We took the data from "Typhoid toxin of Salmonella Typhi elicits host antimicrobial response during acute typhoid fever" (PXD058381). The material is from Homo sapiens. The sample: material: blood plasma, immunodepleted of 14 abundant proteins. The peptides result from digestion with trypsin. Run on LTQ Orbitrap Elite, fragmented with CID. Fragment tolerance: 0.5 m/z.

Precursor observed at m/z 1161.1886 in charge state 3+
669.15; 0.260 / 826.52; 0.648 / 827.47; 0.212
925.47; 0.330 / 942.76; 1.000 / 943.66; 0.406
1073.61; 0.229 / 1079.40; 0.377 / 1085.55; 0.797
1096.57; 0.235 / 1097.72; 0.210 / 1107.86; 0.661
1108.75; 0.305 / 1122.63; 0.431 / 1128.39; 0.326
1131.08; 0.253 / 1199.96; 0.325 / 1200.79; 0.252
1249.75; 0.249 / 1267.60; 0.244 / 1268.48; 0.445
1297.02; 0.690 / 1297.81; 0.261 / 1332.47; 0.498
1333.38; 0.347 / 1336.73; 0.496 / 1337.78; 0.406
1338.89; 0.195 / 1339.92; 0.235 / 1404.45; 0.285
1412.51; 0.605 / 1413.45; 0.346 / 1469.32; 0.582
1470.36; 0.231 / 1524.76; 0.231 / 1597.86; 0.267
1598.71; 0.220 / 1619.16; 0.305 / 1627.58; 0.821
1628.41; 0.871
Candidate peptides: {"VQSTELC[Carbamidomethyl]AGHLAGGTDSC[Carbamidomethyl]Q[Deamidated]GDSGGPLVC[Carbamidomethyl]FEKDK": "75%"}
Neutral mass: 3480.544 Da
Assigned peaks: 669.15 [y12++], 826.52 [y6], 827.47 [y6 iso1], 925.47 [y7], 1073.61 [b21++], 1079.40 [y20++], 1107.86 [y21++], 1128.39 [y32+++], 1199.96 [y23++], 1249.75 [y11], 1267.60 [b12], 1268.48 [y24++], 1297.02 [y25++], 1332.47 [y26++], 1336.73 [y12], 1337.78 [y12 iso1], 1412.51 [y27++], 1469.32 [y28++], 1524.76 [y29-H2O++], 1597.86 [b16], 1598.71 [b16 iso1], 1627.58 [y31++]